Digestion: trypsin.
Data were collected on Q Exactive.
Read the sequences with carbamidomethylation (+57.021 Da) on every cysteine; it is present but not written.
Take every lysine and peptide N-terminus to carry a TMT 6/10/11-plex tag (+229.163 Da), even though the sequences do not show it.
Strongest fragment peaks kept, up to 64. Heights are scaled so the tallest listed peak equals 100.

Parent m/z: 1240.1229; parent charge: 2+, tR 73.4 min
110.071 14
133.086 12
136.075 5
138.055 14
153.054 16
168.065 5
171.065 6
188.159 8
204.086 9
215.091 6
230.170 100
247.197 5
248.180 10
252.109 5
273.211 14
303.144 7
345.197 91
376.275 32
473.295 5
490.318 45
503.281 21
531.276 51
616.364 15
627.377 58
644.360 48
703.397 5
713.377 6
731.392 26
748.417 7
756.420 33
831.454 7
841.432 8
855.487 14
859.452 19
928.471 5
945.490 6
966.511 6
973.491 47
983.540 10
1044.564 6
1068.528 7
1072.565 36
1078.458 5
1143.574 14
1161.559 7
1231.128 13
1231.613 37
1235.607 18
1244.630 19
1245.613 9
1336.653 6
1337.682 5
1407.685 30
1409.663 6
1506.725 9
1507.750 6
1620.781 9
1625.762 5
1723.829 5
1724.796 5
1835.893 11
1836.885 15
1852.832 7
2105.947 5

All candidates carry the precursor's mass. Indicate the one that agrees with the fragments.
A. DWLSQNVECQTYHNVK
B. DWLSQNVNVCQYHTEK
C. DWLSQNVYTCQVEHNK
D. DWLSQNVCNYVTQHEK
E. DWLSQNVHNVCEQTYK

Final answer: C, DWLSQNVYTCQVEHNK. The b and y ions that match come to 11 for A, 11 for B, 19 for C, 11 for D and 11 for E.

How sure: near certain, 99%
Assigned peaks:
376.275,y1 +K
490.318,y2 +N
627.377,y3 +H
756.420,y4 +E
855.487,y5 +V
983.540,y6 +Q
1143.574,y7 +C
1244.630,y8 +T
1407.685,y9 +Y
1620.781,y11 +NV
1835.893,y13 +SQ
345.197,b1 +D
531.276,b2 +W
644.360,b3 +L
731.392,b4 +S
859.452,b5 +Q
973.491,b6 +N
1072.565,b7 +V
1723.829,b12
473.295,y2-NH3
966.511,y6-NH3
713.377,b4-H2O
841.432,b5-H2O
503.281,a2
616.364,a3
703.397,a4
831.454,a5
1044.564,a7
1231.128,prec-H2O++
1231.613,prec-NH3++
252.109,internal HN
110.071,Imm-H
136.075,Imm-Y
230.170,cleaved tag
1836.885,y13 isotope